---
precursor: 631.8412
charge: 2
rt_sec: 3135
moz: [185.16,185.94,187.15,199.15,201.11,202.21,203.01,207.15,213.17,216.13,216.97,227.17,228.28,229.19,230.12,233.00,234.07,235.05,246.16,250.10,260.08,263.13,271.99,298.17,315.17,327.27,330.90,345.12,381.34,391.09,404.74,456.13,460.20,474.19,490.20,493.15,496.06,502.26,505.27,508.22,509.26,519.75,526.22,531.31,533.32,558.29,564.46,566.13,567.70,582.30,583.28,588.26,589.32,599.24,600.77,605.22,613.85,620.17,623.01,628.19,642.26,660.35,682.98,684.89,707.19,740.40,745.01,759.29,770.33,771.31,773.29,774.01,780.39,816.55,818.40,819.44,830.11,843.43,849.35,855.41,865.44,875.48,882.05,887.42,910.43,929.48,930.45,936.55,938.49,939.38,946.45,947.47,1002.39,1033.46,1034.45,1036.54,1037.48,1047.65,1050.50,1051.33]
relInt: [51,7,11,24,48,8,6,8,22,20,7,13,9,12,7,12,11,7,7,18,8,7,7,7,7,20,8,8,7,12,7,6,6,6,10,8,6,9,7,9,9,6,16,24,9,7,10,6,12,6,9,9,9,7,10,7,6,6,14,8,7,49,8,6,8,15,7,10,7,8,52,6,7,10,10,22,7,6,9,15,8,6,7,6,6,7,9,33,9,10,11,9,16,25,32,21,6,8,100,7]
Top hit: VINYLEGEAVR [very high]
Calculated mass: 1261.6667 Da; Precursor mass error: +0.9 ppm; Explained intensity: 32%; Cleavages seen: 8 of 10; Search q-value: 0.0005; Protein's organism: Mus musculus; Neutral mass: 1261.668 Da
Identified fragments: a_2 (185.16), b_2 (213.17), b_3 (327.27), y_3 (345.12), y_4 (474.19), b_4 (490.20), y_5 (531.31), y_10^2 (582.30), precursor-H2O^2 (623.01), y_6-H2O (642.26), y_6 (660.35), y_7 (773.29), y_8 (936.55), y_9 (1050.50), y_9 isotope (1051.33)

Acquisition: The sample originates from Mus musculus. Conditions of this sample: material: oncogene-expressing (E1A, HRas G12V) mouse embryonic fibroblasts; genotype: control shRNA (Renilla); medium: DMEM with 10% FBS. Digested with trypsin. Fragmentation was carried out by HCD, with Orbitrap Eclipse as the instrument. Fragment tolerance: 0.5 m/z.